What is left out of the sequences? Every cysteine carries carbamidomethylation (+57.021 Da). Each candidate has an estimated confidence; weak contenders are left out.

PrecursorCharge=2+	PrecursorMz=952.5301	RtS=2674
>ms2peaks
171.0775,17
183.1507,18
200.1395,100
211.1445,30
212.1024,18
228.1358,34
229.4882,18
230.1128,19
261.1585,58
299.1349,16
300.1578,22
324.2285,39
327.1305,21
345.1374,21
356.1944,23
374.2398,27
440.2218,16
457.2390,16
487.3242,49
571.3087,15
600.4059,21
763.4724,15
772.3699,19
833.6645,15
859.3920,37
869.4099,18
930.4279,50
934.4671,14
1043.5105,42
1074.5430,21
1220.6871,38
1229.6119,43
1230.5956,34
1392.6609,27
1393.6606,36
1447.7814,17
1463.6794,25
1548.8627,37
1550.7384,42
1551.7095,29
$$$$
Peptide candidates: {"NIQTNITNELYILINK": "99%"}
Formula: C85H142N22O27
Mass error: +2.2 ppm
Bond coverage: 9 of 15
Matched peaks: 261.1585: y2+, 374.2398: y3+, 487.3242: y4+, 600.4059: y5+, 763.4724: y6+, 1220.6871: y10+, 1548.8627: y13+, 228.1358: b2+, 356.1944: b3+, 457.2390: b4+, 440.2218: b4-NH3+, 200.1395: a2+

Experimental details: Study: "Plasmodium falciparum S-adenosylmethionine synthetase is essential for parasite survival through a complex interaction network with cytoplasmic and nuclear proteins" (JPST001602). Sample details: organism: Plasmodium falciparum; strain: NF54; extract: streptavidin pull-down of biotinylated proteins; method: nanoLC-MS/MS Orbitrap Exploris 480 DDA positive mode. The protease here was trypsin. Fragmentation was done with HCD.